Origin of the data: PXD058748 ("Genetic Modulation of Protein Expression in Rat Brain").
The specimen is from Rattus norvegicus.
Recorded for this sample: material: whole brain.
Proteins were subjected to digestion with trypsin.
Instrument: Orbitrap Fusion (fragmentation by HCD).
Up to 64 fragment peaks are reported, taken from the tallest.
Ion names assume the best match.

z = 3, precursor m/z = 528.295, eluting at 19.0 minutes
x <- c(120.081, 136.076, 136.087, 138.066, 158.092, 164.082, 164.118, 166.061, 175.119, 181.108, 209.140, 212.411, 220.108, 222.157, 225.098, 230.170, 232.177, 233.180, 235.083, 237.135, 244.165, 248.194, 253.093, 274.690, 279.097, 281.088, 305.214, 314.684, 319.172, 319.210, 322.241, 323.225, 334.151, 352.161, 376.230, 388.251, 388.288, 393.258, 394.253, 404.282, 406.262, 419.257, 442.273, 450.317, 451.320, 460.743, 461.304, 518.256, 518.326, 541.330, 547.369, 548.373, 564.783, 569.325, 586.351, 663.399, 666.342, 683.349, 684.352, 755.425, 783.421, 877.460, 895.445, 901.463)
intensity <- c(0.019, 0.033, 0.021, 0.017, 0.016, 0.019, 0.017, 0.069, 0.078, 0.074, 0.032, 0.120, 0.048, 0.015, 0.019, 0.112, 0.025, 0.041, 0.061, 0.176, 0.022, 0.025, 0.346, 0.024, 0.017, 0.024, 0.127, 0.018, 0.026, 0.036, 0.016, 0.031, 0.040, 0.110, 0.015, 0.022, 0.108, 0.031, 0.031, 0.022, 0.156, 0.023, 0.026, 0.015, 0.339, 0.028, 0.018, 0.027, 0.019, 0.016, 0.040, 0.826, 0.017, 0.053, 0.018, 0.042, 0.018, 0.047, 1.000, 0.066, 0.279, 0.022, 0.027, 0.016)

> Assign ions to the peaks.
136.08 imm(Y) | 209.14 int(VH-CO) | 225.10 int(HD-CO) | 237.14 int(VH) | 253.09 int(HD) | 274.69 y2++ | 279.10 int(YD) | 305.21 tag ion | 352.16 int(DVH) | 406.26 b1 | 451.32 y1 | 460.74 b5++ | 518.26 b6++ | 541.33 a2 | 548.37 y2 | 569.33 b2 | 663.40 y3 | 666.34 b3-H2O | 684.35 b3 | 755.43 a4 | 783.42 b4

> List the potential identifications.
[+304.2071]-TYDVHDPK[+304.2071]
Estimated confidence: confident

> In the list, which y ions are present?
y1, y2 and y3.

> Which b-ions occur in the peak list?
b1, b2, b3, b4, b5 and b6.